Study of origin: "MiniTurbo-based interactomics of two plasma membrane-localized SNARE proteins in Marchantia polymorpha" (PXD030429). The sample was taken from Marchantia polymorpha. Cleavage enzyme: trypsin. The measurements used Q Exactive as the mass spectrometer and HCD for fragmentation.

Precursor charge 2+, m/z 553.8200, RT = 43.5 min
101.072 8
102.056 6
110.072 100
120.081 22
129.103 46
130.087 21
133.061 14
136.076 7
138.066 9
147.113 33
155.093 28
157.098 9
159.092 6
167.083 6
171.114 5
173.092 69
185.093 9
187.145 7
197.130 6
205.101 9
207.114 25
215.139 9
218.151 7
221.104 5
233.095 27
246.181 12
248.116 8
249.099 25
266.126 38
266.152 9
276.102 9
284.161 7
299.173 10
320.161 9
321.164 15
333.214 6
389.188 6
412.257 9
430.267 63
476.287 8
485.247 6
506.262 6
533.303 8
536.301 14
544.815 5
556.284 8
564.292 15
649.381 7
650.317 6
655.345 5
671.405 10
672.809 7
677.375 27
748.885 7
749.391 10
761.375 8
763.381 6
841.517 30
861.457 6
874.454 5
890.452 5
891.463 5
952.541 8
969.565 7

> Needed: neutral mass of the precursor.
First m/z − 1.00728, then × 2: 1105.625 Da.

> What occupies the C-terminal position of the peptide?
The residue is lysine (K).

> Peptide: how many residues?
Number of residues: 11.

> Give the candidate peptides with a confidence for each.
HQGLGAIPSVK (confident, 99%)

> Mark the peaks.
H immonium at 110.072, y(4) at 430.267, y(1)-H2O at 129.103, b(2) at 266.126, y(1) at 147.113, y(9) at 841.517, b(7) at 677.375, b(2)-NH3 at 249.099, y(1)-NH3 at 130.087, b(6) at 564.292, y(2) at 246.181, QGL internal at 299.173, y(7) at 671.405, y(4)-H2O at 412.257, PSV-H2O internal at 266.152, PS-CO internal at 157.098, PS internal at 185.093, Q immonium at 101.072, y(10)-NH3 at 952.541, y(10)-H2O++ at 476.287, b(2)-H2O at 248.116, PSV internal at 284.161, a(7) at 649.381, y(10) at 969.565, y(3) at 333.214, b(9) at 861.457, PS-H2O internal at 167.083, GL internal at 171.114, prec-H2O++ at 544.815

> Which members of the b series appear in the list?
b2, b6, b7 and b9.

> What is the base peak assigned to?
The ion at m/z 110.072 is H immonium, corresponding to the immonium ion of histidine.

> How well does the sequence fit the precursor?
Compared with the calculated m/z (553.8195), the error amounts to +1.0 ppm.